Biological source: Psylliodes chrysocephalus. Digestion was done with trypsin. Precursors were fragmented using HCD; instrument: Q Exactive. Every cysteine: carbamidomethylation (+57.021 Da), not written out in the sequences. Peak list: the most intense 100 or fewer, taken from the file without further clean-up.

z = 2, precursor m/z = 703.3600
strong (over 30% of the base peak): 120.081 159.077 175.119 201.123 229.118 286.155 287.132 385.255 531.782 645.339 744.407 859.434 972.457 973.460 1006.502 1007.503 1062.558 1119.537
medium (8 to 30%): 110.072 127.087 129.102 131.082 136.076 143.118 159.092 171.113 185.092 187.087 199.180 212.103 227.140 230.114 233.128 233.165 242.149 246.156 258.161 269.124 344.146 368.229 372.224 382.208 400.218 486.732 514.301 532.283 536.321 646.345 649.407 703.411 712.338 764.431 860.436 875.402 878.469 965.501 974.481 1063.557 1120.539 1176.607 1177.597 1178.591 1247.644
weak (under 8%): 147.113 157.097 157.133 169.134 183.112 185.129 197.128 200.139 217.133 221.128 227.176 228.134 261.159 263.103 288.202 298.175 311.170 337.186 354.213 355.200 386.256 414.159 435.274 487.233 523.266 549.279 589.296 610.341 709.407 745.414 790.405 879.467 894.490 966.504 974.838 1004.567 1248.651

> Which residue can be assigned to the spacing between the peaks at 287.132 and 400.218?
Gap of 113.086 observed, consistent with residue mass 113.084 for leucine or isoleucine (L/I).

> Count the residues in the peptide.
The peptide has 13 residues.

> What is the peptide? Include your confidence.
SAAGLFDVMEPLR
How sure: 99%

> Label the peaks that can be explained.
immonium F 120.081
a2 131.082
b2 159.077
y1 175.119
b3-H2O 212.103
b3 230.114
int. AGL 242.149
b4-H2O 269.124
b4 287.132
y2 288.202
y3-NH3 368.229
a5 372.224
b5-H2O 382.208
y3 385.255
y3 iso1 386.256
b5 400.218
y4 514.301
y5 645.339
y5 iso1 646.345
y6 744.407
y6 iso1 745.414
y7 859.434
y7 iso1 860.436
y8 1006.502
y8 iso1 1007.503
y10 1176.607
y11 1247.644
y11 iso1 1248.651
Probable co-eluting peptide: VWFPYYWSTR (2+, m/z 702.84): b2 286.155, y4 549.279, y5 712.338, y6 875.402, y7 972.457